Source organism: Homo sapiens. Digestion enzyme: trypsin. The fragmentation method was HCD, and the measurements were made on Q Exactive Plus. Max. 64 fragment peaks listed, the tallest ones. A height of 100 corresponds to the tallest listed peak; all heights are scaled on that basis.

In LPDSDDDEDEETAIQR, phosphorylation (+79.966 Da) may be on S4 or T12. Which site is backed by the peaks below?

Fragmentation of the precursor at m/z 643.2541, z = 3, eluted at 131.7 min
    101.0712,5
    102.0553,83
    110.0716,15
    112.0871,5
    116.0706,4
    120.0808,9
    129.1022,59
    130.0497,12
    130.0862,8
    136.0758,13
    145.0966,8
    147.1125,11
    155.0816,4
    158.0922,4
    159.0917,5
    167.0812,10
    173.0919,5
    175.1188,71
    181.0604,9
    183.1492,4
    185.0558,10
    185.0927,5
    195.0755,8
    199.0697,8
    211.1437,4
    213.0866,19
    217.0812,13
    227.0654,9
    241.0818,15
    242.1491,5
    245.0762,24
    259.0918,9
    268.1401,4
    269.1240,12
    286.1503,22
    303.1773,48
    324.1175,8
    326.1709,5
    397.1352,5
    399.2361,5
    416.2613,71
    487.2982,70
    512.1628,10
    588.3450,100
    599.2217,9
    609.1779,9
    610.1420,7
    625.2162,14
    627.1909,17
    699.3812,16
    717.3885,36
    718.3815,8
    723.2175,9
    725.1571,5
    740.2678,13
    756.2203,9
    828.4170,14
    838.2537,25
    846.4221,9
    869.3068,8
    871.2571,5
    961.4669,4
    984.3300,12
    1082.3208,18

The site is S4: LPDS[Phospho]DDDEDEETAIQR. The observation of y5 at 588.3450, y6 at 717.3885 and b7 at 838.2537 is consistent with S4 and inconsistent with T12.

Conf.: 0.99
Annotated peaks: immonium Q (101.0712); immonium E (102.0553); immonium R-NH3 (112.0871); int(TA-CO) (145.0966); int(TA-H2O) (155.0816); y1-NH3 (158.0922); int(TA) (173.0919); y1 (175.1188); a2 (183.1492); int(PD-CO) (185.0927); b2 (211.1437); int(PD) (213.0866); int(DE-CO) (217.0812); int(DE-H2O) (227.0654); int(EE-H2O) (241.0818); int(IQ) (242.1491); int(DE) (245.0762); int(EE) (259.0918); y2-NH3 (286.1503); y2 (303.1773); b3 (326.1709); y3-NH3 (399.2361); y3 (416.2613); y4 (487.2982); y5 (588.3450); int(PDS[Phospho]DD) (610.1420); y6-H2O (699.3812); y6 (717.3885); b6 (723.2175); b7-H3PO4 (740.2678); y7-H2O (828.4170); b7 (838.2537); b8-H3PO4 (869.3068); y8 (961.4669); b9 (1082.3208)